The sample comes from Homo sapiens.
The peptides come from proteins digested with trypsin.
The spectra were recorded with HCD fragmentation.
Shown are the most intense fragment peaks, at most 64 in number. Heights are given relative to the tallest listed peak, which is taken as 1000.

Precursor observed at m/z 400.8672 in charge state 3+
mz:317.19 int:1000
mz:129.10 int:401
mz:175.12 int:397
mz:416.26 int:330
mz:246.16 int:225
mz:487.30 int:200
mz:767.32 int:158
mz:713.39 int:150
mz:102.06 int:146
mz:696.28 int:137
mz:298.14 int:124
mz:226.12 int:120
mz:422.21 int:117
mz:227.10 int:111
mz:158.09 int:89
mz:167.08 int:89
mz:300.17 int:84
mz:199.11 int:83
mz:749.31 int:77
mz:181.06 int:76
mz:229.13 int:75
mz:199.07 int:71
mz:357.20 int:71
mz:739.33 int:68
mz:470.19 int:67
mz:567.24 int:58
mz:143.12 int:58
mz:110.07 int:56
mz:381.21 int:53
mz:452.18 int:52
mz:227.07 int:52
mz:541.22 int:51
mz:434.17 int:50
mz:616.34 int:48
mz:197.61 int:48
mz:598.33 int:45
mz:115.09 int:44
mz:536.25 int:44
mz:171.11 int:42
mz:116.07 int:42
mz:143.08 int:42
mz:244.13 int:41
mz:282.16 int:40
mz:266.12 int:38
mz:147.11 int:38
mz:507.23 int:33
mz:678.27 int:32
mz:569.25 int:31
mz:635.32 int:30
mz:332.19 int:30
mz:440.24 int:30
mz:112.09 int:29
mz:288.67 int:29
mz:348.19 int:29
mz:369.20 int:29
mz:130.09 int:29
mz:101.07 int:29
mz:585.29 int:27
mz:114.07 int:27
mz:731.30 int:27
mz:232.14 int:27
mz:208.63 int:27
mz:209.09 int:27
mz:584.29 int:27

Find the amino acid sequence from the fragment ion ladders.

Precursor m/z = 400.8672, charge = 3+, neutral mass = 1199.580 Da.

y series, read from the C-terminus, starting from water plus a proton (19.018):
y1 175.12: +156.10 = R
y2 246.16: +71.04 = A
y3 317.19: +71.03 = A
y4 416.26: +99.07 = V
y5 487.30: +71.04 = A
y6 616.34: +129.04 = E
y7 713.39: +97.05 = P
Difference between MH+ and the last y ion: 487.20 = a gap that this step does not resolve

Sequence with mass gaps: [gap 487.20]PEAVAAR.

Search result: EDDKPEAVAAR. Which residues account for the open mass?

487.20 = EDDK (calculated 487.191)
The whole peptide comes to 1199.578 Da, against 1199.580 measured.

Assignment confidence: 99%
Fragment matches: 175.12 is y1; 246.16 is y2; 317.19 is y3; 416.26 is y4; 208.63 is y4^2; 487.30 is y5; 616.34 is y6; 713.39 is y7; 357.20 is y7^2; 158.09 is y1-NH3; 229.13 is y2-NH3; 300.17 is y3-NH3; 598.33 is y6-H2O; 348.19 is y7-H2O^2; 227.07 is b2-H2O; 470.19 is b4-H2O; 567.24 is b5-H2O; 696.28 is b6-H2O; 767.32 is b7-H2O; 102.06 is a1; 115.09 is int(AA-CO); 143.08 is int(AA); 143.12 is int(AV-CO); 171.11 is int(AV); 199.11 is int(PE-CO); 209.09 is int(PE-H2O); 227.10 is int(PE); 244.13 is int(DK); 298.14 is int(PEA); 112.09 is R-NH3 immonium